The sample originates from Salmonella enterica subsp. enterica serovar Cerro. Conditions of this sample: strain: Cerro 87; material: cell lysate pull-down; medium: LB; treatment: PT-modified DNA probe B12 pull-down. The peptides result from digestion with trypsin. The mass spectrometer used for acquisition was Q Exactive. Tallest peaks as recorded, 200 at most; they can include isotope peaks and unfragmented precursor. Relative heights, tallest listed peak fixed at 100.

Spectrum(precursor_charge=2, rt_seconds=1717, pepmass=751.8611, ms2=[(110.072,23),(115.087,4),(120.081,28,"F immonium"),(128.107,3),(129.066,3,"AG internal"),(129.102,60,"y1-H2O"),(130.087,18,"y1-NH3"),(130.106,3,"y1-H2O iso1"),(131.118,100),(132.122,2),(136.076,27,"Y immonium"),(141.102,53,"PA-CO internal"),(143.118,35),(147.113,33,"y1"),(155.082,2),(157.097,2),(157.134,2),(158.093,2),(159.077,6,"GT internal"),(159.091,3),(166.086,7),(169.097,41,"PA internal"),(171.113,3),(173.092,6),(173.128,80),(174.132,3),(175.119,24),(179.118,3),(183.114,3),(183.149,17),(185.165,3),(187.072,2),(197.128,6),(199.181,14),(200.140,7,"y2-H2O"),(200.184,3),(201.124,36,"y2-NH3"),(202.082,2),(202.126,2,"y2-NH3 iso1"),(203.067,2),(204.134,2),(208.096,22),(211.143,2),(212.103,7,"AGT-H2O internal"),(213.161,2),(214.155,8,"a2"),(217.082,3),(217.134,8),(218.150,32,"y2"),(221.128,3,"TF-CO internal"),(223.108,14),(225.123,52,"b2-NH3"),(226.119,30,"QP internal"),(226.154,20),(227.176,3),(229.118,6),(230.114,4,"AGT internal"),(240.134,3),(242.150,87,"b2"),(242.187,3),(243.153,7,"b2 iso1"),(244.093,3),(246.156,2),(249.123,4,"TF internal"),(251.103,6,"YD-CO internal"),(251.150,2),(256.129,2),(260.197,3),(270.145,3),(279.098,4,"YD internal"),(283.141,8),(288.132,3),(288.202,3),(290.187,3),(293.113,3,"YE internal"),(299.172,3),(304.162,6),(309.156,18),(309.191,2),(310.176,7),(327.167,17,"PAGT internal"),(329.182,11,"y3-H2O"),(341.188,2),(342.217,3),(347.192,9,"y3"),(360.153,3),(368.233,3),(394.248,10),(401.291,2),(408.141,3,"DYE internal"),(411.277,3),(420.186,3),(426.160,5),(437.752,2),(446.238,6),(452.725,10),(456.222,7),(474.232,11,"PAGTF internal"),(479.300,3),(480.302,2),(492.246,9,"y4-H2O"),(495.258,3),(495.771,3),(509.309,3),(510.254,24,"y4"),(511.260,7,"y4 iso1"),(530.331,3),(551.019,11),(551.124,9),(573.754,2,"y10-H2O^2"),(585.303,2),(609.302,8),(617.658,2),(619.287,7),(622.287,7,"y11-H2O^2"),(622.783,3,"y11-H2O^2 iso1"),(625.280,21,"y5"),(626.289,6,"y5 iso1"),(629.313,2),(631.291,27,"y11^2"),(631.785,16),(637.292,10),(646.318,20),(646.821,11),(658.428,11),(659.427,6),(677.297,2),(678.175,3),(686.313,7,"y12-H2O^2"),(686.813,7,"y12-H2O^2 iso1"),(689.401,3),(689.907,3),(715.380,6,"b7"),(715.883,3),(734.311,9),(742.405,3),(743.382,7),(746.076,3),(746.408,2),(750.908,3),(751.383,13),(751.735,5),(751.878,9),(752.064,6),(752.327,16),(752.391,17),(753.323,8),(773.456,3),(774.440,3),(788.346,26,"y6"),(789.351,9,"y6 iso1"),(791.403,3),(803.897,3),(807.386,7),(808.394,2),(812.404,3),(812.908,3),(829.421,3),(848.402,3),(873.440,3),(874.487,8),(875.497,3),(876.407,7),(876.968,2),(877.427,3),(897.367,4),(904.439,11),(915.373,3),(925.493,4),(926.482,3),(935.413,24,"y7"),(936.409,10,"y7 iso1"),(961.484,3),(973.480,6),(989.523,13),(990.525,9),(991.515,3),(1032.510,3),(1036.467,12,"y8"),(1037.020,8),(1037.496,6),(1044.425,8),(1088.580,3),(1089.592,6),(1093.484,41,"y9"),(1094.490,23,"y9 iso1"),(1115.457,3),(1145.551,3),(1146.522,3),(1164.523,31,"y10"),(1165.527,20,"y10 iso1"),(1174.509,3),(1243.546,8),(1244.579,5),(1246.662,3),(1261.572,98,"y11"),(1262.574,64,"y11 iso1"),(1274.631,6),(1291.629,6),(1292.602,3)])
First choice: IQPAGTFYDYEAK
Reliability: 0.99
Other possibilities: nothing close
Mods: none
Monoisotopic mass: 1501.7089 Da
Mass error: -0.8 ppm
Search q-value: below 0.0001